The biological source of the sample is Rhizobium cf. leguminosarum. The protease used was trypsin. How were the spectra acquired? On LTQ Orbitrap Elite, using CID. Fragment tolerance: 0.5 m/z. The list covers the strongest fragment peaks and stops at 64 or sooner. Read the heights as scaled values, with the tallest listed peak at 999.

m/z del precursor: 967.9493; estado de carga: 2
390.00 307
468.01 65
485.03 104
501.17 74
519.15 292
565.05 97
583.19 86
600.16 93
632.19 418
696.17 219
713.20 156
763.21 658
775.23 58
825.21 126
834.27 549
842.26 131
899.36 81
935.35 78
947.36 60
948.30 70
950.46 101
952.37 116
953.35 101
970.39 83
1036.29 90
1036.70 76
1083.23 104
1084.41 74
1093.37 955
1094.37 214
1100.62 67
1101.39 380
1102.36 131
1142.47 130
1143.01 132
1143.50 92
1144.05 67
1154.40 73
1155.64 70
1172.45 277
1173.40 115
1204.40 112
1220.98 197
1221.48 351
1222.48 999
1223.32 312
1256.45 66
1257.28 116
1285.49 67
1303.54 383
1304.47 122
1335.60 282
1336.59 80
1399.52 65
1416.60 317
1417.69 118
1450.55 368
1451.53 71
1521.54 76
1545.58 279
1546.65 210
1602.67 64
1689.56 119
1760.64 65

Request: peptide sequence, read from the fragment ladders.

The 2+ precursor ion, m/z 967.9493, has neutral mass 1933.884 Da.

y series, read from the C-terminus, starting from water plus a proton (19.018):
y 390.00: +370.98 = an open gap
y 519.15: +129.15 = E
y 632.19: +113.04 = L/I
y 763.21: +131.02 = M
y 834.27: +71.06 = A
y 1036.29: +202.02 = a gap (could be A + M, or D + S, or T + T, in either order)
y 1093.37: +57.08 = G
y 1222.48: +129.11 = E
y 1335.60: +113.12 = L/I
y 1450.55: +114.95 = D
y 1521.54: +70.99 = A
Going from the last y ion to the whole peptide (MH+): 413.35 = an open gap

The b ladder begins at 1.007 (a proton) and is read from the N-terminus:
b 485.03: +484.02 = an open gap
b 600.16: +115.13 = D
b 713.20: +113.04 = L/I
b 842.26: +129.06 = E
b 899.36: +57.10 = G
b 970.39: +71.03 = A
b 1101.39: +131.00 = M
b 1172.45: +71.06 = A
b 1303.54: +131.09 = M
b 1416.60: +113.06 = L/I
b 1545.58: +128.98 = E
b 1602.67: +57.09 = G
b 1689.56: +86.89 = S
b 1760.64: +71.08 = A
Mass difference, last b ion to MH+ minus H2O: 156.24 = R

The steps fix {413.35}ADLEGAMAMLEGSAR, where a mass stands for residues that they leave open. Each L may be isoleucine.

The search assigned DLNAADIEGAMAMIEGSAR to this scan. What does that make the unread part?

- DLNA: calculated 413.191, observed 413.35
Peptide mass: 1933.887 Da (calculated).

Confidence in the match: confident
Fragment assignments:
y4	390.00
y5	519.15
y6	632.19
y7	763.21
y8	834.27
y10	1036.29
y11	1093.37
y12	1222.48
y13	1335.60
y14	1450.55
y15	1521.54
b5	485.03
b6	600.16
b7	713.20
b8	842.26
b9	899.36
b10	970.39
b11	1101.39
b12	1172.45
b13	1303.54
b14	1416.60
b15	1545.58
b16	1602.67
b17	1689.56
b18	1760.64
y5-H2O	501.17
y9-H2O	947.36
y9-NH3	948.30
y12-H2O	1204.40
b5-NH3	468.01
b6-NH3	583.19
b7-NH3	696.17
b8-NH3	825.21
b10-H2O	952.37
b12-H2O	1154.40
b13-H2O	1285.49
b14-NH3	1399.52
y11 13C	1094.37
b11 13C	1102.36
b12 13C	1173.40
y12 13C	1223.32
b13 13C	1304.47
y13 13C	1336.59
b14 13C	1417.69
y14 13C	1451.53
b15 13C	1546.65